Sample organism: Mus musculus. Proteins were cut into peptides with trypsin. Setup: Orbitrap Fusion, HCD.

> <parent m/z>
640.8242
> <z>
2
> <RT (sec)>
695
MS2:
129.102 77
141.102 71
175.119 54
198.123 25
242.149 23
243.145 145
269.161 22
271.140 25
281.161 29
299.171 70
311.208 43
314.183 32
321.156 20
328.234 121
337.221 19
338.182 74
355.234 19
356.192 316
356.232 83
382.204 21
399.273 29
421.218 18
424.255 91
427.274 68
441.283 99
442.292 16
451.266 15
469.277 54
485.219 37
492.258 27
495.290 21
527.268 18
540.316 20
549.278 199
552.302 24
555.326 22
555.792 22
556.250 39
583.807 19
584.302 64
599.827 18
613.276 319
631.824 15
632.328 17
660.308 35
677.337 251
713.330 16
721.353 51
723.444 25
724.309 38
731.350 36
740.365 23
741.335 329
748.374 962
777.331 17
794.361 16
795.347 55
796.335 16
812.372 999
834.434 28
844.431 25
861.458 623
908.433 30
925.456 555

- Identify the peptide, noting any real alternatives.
  [Acetyl]-AK[GG]IAQGAM[Oxidation]YR
Match probability: 0.99
Alternative assignments: none in contention

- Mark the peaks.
  m/z 175.12: y1 +R
m/z 338.18: y2 +Y
m/z 485.22: y3 +M[Oxidation]
m/z 556.25: y4 +A
m/z 613.28: y5 +G
m/z 741.34: y6 +Q
m/z 812.37: y7 +A
m/z 925.46: y8 +I
m/z 584.30: y9++ +K[GG]
m/z 356.19: b2 +[Acetyl]-AK[GG]
m/z 469.28: b3 +I
m/z 540.32: b4 +A
m/z 321.16: y2-NH3
m/z 421.22: y3-CH4SO
m/z 492.26: y4-CH4SO
m/z 549.28: y5-CH4SO
m/z 677.34: y6-CH4SO
m/z 724.31: y6-NH3
m/z 748.37: y7-CH4SO
m/z 795.35: y7-NH3
m/z 861.46: y8-CH4SO
m/z 908.43: y8-NH3
m/z 552.30: y9-CH4SO++
m/z 451.27: b3-H2O
m/z 441.28: a3
m/z 631.82: precursor-H2O++
m/z 328.23: K[GG]I-CO internal
m/z 356.23: K[GG]I internal
m/z 555.33: K[GG]IAQ internal
m/z 632.33: precursor-H2O++ 13C

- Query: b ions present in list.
  b2, b3 and b4.

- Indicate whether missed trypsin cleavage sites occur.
  Missed cleavages: none.

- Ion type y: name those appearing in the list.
  y1, y2, y3, y4, y5, y6, y7, y8 and y9.